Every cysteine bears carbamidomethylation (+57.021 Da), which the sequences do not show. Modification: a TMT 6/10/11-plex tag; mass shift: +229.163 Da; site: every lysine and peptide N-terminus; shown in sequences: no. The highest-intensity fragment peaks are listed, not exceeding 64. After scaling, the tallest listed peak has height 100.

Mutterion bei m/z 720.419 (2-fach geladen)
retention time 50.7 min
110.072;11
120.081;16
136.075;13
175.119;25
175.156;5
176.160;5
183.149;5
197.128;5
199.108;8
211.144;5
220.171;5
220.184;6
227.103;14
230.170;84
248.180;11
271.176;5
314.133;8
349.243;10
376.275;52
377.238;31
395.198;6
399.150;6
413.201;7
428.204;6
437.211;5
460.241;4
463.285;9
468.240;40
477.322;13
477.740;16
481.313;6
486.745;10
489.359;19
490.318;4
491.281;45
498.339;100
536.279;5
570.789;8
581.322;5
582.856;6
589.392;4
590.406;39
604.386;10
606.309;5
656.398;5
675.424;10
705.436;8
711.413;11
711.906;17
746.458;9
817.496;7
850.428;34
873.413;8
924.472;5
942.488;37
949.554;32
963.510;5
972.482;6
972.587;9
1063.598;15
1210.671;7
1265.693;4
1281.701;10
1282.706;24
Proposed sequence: FNPFDLTK - 0.99
Explained intensity: 44%
Peak assignments: imm F at 120.08, tag ion at 230.17, a1 at 349.24, y1 at 376.28, b1 at 377.24, a2 at 463.29, y2 at 477.32, b2 at 491.28, y3 at 590.41, y4 at 705.44, p-H2O^2 at 711.41, p-NH3^2 at 711.91, b5 at 850.43, y6 at 949.55, b6 at 963.51, y7 at 1063.60
Probable co-eluting peptide: NPDTDTVVSALAAADLK/3 at m/z 720.40, with y2 at 489.36, y3 at 604.39, y4 at 675.42, y5 at 746.46, y6 at 817.50, b6 at 873.41, b7 at 972.48

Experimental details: The sample is from Oceanidesulfovibrio marinus. The digesting enzyme was trypsin. Spectra were recorded on Q Exactive Plus using HCD fragmentation.